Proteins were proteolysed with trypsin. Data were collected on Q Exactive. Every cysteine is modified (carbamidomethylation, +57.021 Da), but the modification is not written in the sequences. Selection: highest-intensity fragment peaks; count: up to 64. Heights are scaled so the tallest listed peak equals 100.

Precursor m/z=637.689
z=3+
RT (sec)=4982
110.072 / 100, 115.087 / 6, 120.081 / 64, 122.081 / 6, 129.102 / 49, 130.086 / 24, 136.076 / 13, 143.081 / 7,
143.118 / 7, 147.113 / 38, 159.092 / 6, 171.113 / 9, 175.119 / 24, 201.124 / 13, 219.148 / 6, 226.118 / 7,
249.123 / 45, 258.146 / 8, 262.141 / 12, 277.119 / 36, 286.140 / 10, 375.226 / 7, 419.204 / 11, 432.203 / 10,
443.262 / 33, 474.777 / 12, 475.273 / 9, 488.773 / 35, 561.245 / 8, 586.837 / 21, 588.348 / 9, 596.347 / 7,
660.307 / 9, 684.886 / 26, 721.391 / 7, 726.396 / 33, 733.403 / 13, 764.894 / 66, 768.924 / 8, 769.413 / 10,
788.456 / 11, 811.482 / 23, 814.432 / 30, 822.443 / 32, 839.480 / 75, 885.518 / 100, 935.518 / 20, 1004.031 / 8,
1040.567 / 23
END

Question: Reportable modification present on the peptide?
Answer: No.

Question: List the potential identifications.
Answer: FDRPPILHLTFQALDK
Confidence: 99%

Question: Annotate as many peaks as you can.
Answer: immonium H = 110.072; immonium F = 120.081; y1-H2O = 129.102; y1-NH3 = 130.086; y1 = 147.113; internal TF = 249.123; y2 = 262.141; y3 = 375.226; b3 = 419.204; b8^2+ = 488.773; b10-H2O^2+ = 586.837; y6 = 721.391; b6 = 726.396; b12^2+ = 733.403; b13^2+ = 768.924; a7 = 811.482; y7 = 822.443; b7 = 839.480; y8 = 935.518

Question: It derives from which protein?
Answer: E1 ubiquitin-activating enzyme (LOC101253520, A0A3Q7I083), residues 356 to 371.